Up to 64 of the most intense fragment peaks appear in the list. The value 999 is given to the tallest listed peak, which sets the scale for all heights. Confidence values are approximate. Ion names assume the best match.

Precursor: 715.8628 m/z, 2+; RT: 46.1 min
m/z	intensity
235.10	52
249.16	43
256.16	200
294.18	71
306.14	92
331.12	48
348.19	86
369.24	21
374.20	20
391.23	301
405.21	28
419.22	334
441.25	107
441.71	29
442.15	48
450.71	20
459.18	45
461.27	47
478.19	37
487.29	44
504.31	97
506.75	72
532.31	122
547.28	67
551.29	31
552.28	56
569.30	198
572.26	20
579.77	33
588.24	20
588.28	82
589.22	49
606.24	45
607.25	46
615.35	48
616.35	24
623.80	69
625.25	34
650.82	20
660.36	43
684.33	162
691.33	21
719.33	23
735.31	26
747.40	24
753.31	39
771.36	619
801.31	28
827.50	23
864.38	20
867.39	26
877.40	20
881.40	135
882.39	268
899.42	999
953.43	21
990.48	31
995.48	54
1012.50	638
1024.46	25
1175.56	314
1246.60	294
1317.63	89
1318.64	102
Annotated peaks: y7+ (899.42) | y8+ (1012.50) | y6+ (771.36) | b4+ (419.22) | y9+ (1175.56) | a4+ (391.23) | y10+ (1246.60) | y7-NH3+ (882.39) | b3+ (256.16) | y4+ (569.30) | y5+ (684.33) | y7-H2O+ (881.40) | b5+ (532.31) | y3+ (441.25) | y11+ 13C (1318.64) | a5+ (504.31) | int AAY (306.14) | y11+ (1317.63) | int AYI (348.19) | y9++ (588.28) | y8++ (506.75) | y2+ (294.18) | y10++ (623.80) | y4-NH3+ (552.28) | y8-NH3+ (995.48) | int AY (235.10) | int QSD (331.12) | int QSDQ (459.18) | b6+ (660.36) | int SDQF (478.19) | y9-NH3++ (579.77) | b9+ (990.48) | y4-H2O+ (551.29) | int YIQ (405.21) | b7+ (747.40)
What it could be: {"IAAYIQSDQFFK": "near certain"}
Modified residues: none | Calculated mass: 1429.7242 Da | Precursor mass error: -9.2 ppm | Observed mass: 1429.711 Da | Residues the ladder does not order: F11-K12

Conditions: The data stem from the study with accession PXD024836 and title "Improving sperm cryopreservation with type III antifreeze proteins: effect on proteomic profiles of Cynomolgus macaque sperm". Proteins were subjected to digestion with trypsin. The measurements were made on timsTOF Pro.